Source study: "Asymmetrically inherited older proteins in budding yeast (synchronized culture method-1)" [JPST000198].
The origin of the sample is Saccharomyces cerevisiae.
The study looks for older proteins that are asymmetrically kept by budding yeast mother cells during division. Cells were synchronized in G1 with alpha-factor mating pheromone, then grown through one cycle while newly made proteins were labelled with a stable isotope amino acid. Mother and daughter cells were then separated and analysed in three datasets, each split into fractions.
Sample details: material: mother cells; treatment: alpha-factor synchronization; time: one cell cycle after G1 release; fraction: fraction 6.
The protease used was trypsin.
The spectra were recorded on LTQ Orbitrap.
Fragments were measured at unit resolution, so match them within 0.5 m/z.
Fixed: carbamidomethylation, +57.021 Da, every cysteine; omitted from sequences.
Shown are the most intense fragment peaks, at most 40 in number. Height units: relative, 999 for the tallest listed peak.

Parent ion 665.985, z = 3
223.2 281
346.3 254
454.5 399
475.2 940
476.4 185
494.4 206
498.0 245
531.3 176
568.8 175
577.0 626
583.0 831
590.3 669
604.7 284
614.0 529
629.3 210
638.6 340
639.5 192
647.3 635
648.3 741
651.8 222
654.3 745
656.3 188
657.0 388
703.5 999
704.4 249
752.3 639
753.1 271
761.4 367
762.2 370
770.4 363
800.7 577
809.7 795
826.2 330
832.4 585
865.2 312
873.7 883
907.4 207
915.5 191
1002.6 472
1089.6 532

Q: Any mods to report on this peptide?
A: Negative.

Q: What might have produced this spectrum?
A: SYKDYIHSGLELDEGNR [near certain]

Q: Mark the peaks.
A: 346.3 -> y3 +GNR, 475.2 -> y4 +E, 590.3 -> y5 +D, 703.5 -> y6 +L, 832.4 -> y7 +E, 1002.6 -> y9 +GL, 1089.6 -> y10 +S, 614.0 -> y11²⁺ +H, 752.3 -> y13²⁺ +YI, 809.7 -> y14²⁺ +D, 873.7 -> y15²⁺ +K, 494.4 -> b4, 770.4 -> b6 +YI, 907.4 -> b7 +H, 454.5 -> b7²⁺, 498.0 -> b8²⁺ +S, 647.3 -> b11²⁺ +GLE, 761.4 -> b13²⁺ +LD, 826.2 -> b14²⁺ +E, 604.7 -> y11-H2O²⁺, 223.2 -> a2, 629.3 -> a5, 583.0 -> b10²⁺ or y15³⁺, 476.4 -> y4 iso1, 704.4 -> y6 iso1

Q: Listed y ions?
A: y3, y4, y5, y6, y7, y9, y10, y11, y13, y14 and y15.

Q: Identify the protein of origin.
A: Saccharolysin (PRD1, P25375), residues 162 to 178.

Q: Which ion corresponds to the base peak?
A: m/z: 703.5 | Ion: y6 | Description: the last 6 residues (LDEGNR), charge 1+

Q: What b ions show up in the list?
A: b4, b6, b7, b8, b11, b13 and b14.